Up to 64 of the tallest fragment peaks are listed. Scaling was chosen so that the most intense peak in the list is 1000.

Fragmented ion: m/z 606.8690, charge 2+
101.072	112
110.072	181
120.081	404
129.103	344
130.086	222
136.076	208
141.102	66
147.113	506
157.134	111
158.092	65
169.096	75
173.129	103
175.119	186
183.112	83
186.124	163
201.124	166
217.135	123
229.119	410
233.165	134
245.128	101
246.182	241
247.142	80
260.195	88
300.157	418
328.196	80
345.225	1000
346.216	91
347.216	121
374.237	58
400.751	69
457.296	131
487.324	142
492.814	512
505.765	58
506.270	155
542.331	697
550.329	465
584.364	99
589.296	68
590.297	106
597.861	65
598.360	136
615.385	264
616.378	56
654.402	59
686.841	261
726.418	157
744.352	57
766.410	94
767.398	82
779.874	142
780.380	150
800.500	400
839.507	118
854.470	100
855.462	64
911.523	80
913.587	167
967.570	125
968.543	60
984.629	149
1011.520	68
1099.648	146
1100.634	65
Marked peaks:
- y1 +K, 147.113
- y2 +V, 246.182
- y3 +Q, 374.237
- y4 +L, 487.324
- y5 +Q, 615.385
- y6 +K[+57.0215], 800.500
- y6^2, 400.751
- y7 +L, 913.587
- y7^2, 457.296
- y8 +A, 984.629
- y8^2, 492.814
- y9 +D, 1099.648
- y9^2, 550.329
- b2 +ID, 229.119
- b3 +A, 300.157
- b5 +LK[+57.0215], 598.360
- b6 +Q, 726.418
- b7 +L, 839.507
- b8 +Q, 967.570
- y1-H2O, 129.103
- y1-NH3, 130.086
- a2, 201.124
- p-H2O^2, 597.861
- imm. Q, 101.072
ID: IDALK[+57.0215]QLQVK
Est. probability: 0.90
Modified residues: carbamidomethylation on K5
Theoretical neutral mass: 1211.7238 Da
Bonds covered: 9 of 9
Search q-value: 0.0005
Order taken from the database: none

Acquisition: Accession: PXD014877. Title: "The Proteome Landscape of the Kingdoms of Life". Sample details: organism: Gallus gallus; fraction: high-pH fraction 7. Enzymatic digestion was performed using trypsin. How were the spectra acquired? On Q Exactive, using HCD.